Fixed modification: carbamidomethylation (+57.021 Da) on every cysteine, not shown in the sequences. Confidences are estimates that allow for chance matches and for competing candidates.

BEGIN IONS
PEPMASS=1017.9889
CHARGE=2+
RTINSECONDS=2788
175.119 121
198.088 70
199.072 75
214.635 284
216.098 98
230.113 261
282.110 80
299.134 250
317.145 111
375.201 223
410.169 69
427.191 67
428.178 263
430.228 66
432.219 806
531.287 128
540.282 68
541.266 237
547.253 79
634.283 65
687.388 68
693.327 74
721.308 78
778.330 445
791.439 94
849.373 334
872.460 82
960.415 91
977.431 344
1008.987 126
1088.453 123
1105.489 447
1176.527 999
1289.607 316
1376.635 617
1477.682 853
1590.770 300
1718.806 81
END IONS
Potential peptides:
#1 QSTQLTSLAQQAGSSDGAER (prob. 0.99)
Calculated mass: 2033.9614 Da
Explained intensity: 90%
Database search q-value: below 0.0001
Taxon: Dreissena polymorpha
Precursor neutral mass: 2033.963 Da
Residues whose order the peaks leave open: Q1-S2, A18-E19
Peak labels: 1176.527 (y12), 1477.682 (y15), 432.219 (y4), 1376.635 (y14), 1105.489 (y11), 778.330 (y8), 977.431 (y10), 849.373 (y9), 1289.607 (y13), 1590.770 (y16), 428.178 (b4-NH3), 230.113 (int. TQ), 299.134 (b3-H2O), 541.266 (b5-NH3), 375.201 (y3), 1008.987 (precursor-H2O^2), 1088.453 (y11-NH3), 175.119 (y1), 317.145 (b3), 216.098 (b2), 960.415 (y10-NH3), 1718.806 (y17), 547.253 (y5), 721.308 (y7), 199.072 (b2-NH3), 198.088 (b2-H2O), 540.282 (b5-H2O), 427.191 (b4-H2O), 430.228 (int. STQL), 634.283 (y6)

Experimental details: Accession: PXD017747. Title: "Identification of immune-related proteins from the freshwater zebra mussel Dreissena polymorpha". This one is from Dreissena polymorpha. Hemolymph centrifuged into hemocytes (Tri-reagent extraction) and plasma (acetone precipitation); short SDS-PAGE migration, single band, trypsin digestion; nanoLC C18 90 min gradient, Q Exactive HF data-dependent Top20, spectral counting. The digestion used trypsin. The peptides were measured on Q Exactive HF.